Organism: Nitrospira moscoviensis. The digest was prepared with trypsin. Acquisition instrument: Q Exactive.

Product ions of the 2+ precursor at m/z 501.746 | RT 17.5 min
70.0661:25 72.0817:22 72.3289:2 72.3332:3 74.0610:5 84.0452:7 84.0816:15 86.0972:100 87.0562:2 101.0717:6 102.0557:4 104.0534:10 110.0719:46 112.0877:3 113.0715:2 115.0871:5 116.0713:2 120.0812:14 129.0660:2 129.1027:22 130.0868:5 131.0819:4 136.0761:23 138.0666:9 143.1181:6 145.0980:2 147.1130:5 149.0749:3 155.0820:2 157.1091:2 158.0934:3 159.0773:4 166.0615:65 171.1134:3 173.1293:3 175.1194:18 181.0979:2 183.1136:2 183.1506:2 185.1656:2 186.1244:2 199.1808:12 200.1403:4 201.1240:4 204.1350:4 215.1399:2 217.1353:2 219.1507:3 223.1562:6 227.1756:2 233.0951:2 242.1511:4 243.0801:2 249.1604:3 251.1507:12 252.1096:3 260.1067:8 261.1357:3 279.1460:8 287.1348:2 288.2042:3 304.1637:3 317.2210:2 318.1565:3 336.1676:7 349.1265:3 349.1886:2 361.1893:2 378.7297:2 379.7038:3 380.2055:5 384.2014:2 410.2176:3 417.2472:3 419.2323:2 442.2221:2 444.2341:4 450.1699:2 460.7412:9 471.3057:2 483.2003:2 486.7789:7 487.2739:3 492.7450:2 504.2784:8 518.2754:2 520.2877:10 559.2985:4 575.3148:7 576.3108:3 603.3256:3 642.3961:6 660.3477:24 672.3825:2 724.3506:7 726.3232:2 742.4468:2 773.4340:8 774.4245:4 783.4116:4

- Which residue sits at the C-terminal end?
  Residue: threonine (T).

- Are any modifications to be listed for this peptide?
  Yes, namely formylation on the N-terminus and oxidation on M4.

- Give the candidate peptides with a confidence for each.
    [Formyl]-HLGM[Oxidation]PFRT: 90%

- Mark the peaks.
  - imm(L/I), 86.0972
- b1, 166.0615
- imm(H), 110.0719
- imm(P), 70.0661
- y6-CH4SO, 660.3477
- imm(F), 120.0812
- a2, 251.1507
- imm(M), 104.0534
- y4, 520.2877
- a1, 138.0666
- b2, 279.1460
- y7-CH4SO, 773.4340
- y6, 724.3506
- b3, 336.1676
- internal LG-CO, 143.1181
- imm(T), 74.0610
- y1-H2O, 102.0557
- internal LG, 171.1134
- y7-H2O(2+), 410.2176
- b2-H2O, 261.1357
- y5-CH4SO, 603.3256
- b3-H2O, 318.1565
- imm(R-NH3), 112.0877
- b4, 483.2003
- b7(2+), 442.2221
- b4-H2O(2+), 233.0951
- precursor-H2O(2+), 492.7450